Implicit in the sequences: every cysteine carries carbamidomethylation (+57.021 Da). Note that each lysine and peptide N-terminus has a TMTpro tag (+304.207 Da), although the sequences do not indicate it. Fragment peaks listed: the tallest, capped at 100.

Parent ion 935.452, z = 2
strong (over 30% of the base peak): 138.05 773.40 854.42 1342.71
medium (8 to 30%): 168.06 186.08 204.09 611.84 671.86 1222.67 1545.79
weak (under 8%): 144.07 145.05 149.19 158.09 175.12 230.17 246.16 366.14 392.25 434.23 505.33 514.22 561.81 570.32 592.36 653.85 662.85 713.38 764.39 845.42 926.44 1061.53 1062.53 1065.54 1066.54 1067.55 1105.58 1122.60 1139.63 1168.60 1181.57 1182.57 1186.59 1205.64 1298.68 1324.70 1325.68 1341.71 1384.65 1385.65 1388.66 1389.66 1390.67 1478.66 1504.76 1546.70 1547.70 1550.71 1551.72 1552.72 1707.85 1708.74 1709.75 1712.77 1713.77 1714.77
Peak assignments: 138.05 HexNAc fragment, 144.07 HexNAc fragment, 158.09 y1-NH3, 168.06 HexNAc-2H2O, 175.12 y1, 186.08 HexNAc-H2O, 204.09 HexNAc, 246.16 y2, 366.14 HexHexNAc, 392.25 b1, 434.23 y4, 505.33 b2, 570.32 Y0++, 592.36 b3, 671.86 Y1++, 773.40 Y2++, 854.42 Y3++, 1139.63 Y0, 1342.71 Y1, 1545.79 Y2, 1707.85 Y3
Putative peptide: SLSN[+730.2644]STAR (90%)
Modifications: an N-glycan of composition HexNAc2Hex2 on N4; Intensity explained: 76%; Protein match: Serpin H1 (SERPINH1, P50454); Residues: 117-124; Protein's organism: Homo sapiens; Neutral mass: 1868.889 Da; Order not shown by the fragments: S5-T6

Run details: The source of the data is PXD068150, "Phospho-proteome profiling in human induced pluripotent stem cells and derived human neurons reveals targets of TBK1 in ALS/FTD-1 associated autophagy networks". Source species: Homo sapiens. The study identifies TBK1 phosphorylation targets linked to ALS/FTD by comparing isogenic induced pluripotent stem cell lines with different TBK1 genotypes, both as proliferating stem cells and as induced excitatory neurons. Samples were multiplexed with TMTpro 18-plex labels and analysed by phosphoproteomics normalised to protein abundance. Conditions of this sample: method: TMTpro 18-plex, Orbitrap HCD MS2. Enzyme: trypsin. Fragmentation technique: HCD.